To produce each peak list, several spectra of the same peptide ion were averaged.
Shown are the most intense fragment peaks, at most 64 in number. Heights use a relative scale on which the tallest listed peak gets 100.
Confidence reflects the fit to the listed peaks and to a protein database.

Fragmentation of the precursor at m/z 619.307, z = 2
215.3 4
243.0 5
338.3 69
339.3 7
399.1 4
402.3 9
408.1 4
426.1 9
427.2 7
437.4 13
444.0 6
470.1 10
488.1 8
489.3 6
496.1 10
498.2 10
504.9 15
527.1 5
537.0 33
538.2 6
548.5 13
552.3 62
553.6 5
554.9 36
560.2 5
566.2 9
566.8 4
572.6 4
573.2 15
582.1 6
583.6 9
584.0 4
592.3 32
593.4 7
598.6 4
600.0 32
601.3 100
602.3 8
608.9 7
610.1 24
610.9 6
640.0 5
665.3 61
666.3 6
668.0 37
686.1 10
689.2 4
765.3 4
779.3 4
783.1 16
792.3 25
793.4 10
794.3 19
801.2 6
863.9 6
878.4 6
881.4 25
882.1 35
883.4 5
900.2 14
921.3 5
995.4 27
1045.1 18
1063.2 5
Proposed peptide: EINSEIDVYR
Reliability: 99%
Alternatives: none
Molecular formula: C53H84N14O20; Theoretical neutral mass: 1236.5986 Da; Source protein: Protein lsd90 (lsd90, A9ZLL8); Taxon: Schizosaccharomyces pombe; Order taken from the database: Y9-R10
Peak labels:
338.3 → y2
552.3 → y4
665.3 → y5
554.9 → y9²⁺
995.4 → y8
881.4 → y7
610.1 → parent-H2O²⁺
794.3 → y6
573.2 → b5
900.2 → b8
437.4 → y3
686.1 → b6
498.2 → y8²⁺
426.1 → b4-H2O
444.0 → b4
801.2 → b7
666.3 → y5 13C
243.0 → b2
883.4 → b8-NH3

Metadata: Sample from Schizosaccharomyces pombe. Fragmentation: CID. Fragment tolerance: 0.5 m/z.